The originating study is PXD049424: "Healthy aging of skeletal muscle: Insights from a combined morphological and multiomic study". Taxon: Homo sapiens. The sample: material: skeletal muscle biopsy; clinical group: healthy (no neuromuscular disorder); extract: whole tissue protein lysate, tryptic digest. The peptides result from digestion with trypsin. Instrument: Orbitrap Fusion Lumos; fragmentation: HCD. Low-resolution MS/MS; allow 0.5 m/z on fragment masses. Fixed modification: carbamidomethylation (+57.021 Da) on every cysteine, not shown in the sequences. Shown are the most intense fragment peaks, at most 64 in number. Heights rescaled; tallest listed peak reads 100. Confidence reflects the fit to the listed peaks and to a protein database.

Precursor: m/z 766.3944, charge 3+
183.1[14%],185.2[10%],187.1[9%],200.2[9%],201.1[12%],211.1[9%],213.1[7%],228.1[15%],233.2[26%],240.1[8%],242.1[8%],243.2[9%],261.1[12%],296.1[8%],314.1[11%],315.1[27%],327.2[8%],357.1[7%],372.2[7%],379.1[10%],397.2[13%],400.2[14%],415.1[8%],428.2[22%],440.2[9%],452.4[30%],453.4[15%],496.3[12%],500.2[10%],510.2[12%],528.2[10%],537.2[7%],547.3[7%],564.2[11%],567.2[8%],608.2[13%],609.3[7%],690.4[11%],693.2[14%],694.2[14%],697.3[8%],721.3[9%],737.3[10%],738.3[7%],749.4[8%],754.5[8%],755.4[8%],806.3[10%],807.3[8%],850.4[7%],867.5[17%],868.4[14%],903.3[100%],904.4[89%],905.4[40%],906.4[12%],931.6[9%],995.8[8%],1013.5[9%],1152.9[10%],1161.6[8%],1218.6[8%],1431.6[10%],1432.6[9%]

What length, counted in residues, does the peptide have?
21 residues.

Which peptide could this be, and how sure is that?
1) AENIVGLGLPDTTIPIECQEK, 0.99

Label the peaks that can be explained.
903.3 (y7), 452.4 (y7²⁺), 315.1 (b3), 428.2 (b4), 867.5 (b9 or b17²⁺), 183.1 (b2-H2O), 693.2 (y5), 400.2 (a4), 201.1 (b2), 510.2 (b5-NH3), 564.2 (y4), 737.3 (b8-NH3 or b15-H2O²⁺), 806.3 (y6), 567.2 (b6-NH3), 697.3 (b7), 754.5 (b8), 1218.6 (y10), 850.4 (b9-NH3), 547.3 (y4-NH3)